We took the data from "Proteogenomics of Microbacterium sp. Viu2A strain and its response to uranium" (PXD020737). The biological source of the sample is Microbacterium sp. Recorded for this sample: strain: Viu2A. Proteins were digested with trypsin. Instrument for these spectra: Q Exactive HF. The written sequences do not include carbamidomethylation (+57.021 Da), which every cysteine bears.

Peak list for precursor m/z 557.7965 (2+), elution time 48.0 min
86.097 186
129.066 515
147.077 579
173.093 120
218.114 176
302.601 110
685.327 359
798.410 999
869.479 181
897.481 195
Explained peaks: 86.097 immonium L/I; 129.066 y2-H2O; 147.077 y2; 218.114 y3; 685.327 b7; 798.410 b8; 869.479 a9; 897.481 b9
Rank 1: GLRGGDELVAGA [90%]
Elemental formula: C46H79N15O17
Calculated monoisotopic mass: 1113.5778 Da
Error: +0.5 ppm
Explained intensity: 93%
Bond coverage: 4 of 11
Protein: Methionyl-tRNA formyltransferase (fmt, A0AAD3X869)
Residues: 295-306
Observed mass: 1113.578 Da